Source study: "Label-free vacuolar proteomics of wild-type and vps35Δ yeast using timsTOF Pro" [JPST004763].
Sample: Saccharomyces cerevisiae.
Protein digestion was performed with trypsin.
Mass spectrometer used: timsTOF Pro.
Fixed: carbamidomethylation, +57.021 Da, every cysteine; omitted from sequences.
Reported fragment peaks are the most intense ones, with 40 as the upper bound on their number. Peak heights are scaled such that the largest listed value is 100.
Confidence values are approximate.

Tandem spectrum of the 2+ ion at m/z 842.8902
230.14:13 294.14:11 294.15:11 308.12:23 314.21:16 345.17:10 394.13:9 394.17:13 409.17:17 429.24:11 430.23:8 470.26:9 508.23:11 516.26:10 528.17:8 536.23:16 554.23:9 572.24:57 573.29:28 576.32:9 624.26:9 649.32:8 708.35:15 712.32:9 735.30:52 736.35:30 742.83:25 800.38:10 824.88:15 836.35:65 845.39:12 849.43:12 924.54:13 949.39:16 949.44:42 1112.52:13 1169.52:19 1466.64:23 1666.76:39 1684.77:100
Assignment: SLIDSGYLTYYDM(+15.99)K (prob. 99%)
Chemical formula: C76H113N15O26S
Theoretical neutral mass: 1683.7702 Da
Precursor error: -2.6 ppm
Matched intensity: 67%
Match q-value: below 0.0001
Protein: Altered inheritance of mitochondria protein 6 (AIM6, Q07716)
Protein positions: 230-243
Precursor neutral mass: 1683.766 Da
Assignments:
230.14 13 n/a
294.14 11 n/a
294.15 11 y2
308.12 23 int. SGY
314.21 16 b3
345.17 10 n/a
394.13 9 n/a
394.17 13 n/a
409.17 17 y3
429.24 11 b4
430.23 8 n/a
470.26 9 n/a
508.23 11 n/a
516.26 10 b5
528.17 8 n/a
536.23 16 n/a
554.23 9 y4-18
572.24 57 y4
573.29 28 b6
576.32 9 n/a
624.26 9 n/a
649.32 8 n/a
708.35 15 n/a
712.32 9 n/a
735.30 52 y5
736.35 30 b7
742.83 25 y12^2
800.38 10 n/a
824.88 15 n/a
836.35 65 y6
845.39 12 n/a
849.43 12 b8
924.54 13 n/a
949.39 16 n/a
949.44 42 y7
1112.52 13 n/a
1169.52 19 y9
1466.64 23 y12-18
1666.76 39 n/a
1684.77 100 parent